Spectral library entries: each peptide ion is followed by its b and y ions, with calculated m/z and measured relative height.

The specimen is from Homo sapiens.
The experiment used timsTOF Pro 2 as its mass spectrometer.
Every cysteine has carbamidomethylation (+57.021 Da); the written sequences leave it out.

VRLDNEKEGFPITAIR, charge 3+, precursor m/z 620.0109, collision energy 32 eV
- 670.4246 (100) y6
- 484.2878 (80) b4
- 566.3297 (67) y10++
- 492.7591 (60) b8++
- 335.7159 (55) y6++
- 785.9149 (51) b14++
- 855.4683 (48) b7
- 687.8724 (43) y12++
- 594.8040 (41) b10++
- 874.5145 (41) y8
- 727.3734 (39) b6
- 1188.6007 (38) b10
- 598.3307 (35) b5
- 1041.5323 (30) b9
- 1003.5571 (29) y9
- 573.3719 (26) y5
- 460.2878 (22) y4

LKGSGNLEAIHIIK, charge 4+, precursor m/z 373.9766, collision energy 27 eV
- 694.4610 (100) y6
- 260.1969 (89) y2
- 510.3398 (77) y4
- 299.2078 (73) b3
- 443.2613 (68) b5
- 670.3882 (65) b7
- 623.4239 (57) y5
- 373.2809 (49) y3
- 557.3042 (42) b6

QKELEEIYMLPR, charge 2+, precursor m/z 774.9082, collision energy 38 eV
- 385.2558 (100) y3
- 1033.5200 (96) b8
- 1163.6129 (87) y9
- 1050.5288 (62) y8
- 792.4437 (42) y6
- 679.3596 (33) y5

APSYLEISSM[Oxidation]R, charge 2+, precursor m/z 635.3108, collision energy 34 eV
- 496.2184 (100) y4
- 738.3451 (77) y6
- 409.1864 (70) y3
- 851.4291 (62) y7
- 256.1292 (56) b3
- 609.3025 (47) y5
- 419.1925 (39) b4
- 661.3192 (37) b6
- 1198.5773 (34) y10
- 532.2766 (34) b5
- 1101.5245 (34) y9
- 1014.4924 (33) y8
- 774.4033 (25) b7

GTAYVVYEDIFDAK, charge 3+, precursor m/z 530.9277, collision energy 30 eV
- 480.2453 (100) y4
- 837.3989 (76) y7
- 333.1768 (70) y3
- 492.2453 (62) b5
- 1099.5306 (59) y9
- 591.3137 (55) b6
- 593.3293 (50) y5
- 708.3563 (43) y6
- 998.4465 (32) b9
- 1000.4622 (22) y8

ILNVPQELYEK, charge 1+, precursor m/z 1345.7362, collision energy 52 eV
- 907.5247 (100) b8
- 552.3028 (78) y4
- 1199.6306 (60) b10
- 906.4567 (54) y7
- 1119.5681 (51) y9
- 1070.5880 (49) b9
- 794.4407 (40) b7
- 1005.5251 (32) y8